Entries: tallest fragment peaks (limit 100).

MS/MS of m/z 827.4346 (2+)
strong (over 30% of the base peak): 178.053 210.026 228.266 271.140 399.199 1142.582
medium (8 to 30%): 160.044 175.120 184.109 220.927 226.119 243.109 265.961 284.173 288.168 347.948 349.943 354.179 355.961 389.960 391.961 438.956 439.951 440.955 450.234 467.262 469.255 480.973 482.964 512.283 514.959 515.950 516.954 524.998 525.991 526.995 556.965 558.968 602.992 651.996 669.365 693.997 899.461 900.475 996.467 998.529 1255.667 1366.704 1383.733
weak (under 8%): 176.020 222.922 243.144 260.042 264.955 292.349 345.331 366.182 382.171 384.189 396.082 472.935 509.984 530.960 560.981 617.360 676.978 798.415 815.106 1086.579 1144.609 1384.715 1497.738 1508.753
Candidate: [Carbamidomethyl]-VNQIGSVTESINAHK
Reliability: toss-up, 60%
Other contenders: nothing close
Identified fragments:
y11: 1142.582
b3: 399.199
b2: 271.140
y8: 899.461
y12: 1255.667
y13: 1383.733
y2: 284.173
y6: 669.365
y13-NH3: 1366.704
y8(2+): 450.234
b4: 512.283
y4: 469.255
y9: 998.529
b3-NH3: 382.171
y7: 798.415
a2: 243.144

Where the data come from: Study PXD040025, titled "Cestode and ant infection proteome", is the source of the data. The sample was obtained from Temnothorax nylanderi. The proteins had been digested by trypsin. MS instrument: Q Exactive HF | fragmentation: HCD.